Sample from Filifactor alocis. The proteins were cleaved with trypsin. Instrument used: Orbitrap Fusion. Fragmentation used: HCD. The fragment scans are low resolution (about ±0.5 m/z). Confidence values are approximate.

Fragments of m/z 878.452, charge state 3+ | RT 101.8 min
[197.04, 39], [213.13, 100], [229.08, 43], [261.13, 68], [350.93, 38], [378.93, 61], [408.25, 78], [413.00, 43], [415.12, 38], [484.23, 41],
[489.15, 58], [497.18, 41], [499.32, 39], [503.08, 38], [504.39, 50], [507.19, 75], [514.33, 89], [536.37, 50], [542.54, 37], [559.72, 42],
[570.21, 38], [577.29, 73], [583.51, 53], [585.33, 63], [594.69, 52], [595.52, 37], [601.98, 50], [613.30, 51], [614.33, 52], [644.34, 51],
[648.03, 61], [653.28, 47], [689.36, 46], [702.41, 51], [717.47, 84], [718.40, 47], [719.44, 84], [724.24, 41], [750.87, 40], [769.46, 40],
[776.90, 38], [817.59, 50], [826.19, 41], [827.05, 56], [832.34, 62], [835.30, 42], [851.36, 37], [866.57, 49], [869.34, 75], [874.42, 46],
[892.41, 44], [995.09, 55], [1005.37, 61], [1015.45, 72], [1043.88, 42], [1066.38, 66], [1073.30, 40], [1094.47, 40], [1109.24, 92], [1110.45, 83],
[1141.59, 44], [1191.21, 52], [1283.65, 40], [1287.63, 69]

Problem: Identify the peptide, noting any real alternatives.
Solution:
- EGEVVVIAVSPDLSEYDNPIVFNK	secure, 99%

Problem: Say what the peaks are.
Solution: {"b5": 514.33, "y6": 717.47, "y3": 408.25, "y15++": 869.34, "y4": 507.19, "y2": 261.13, "b6": 613.30, "y6 isotope": 718.40, "y14++": 826.19, "b4": 415.12}

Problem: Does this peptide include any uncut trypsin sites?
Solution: Count: 0.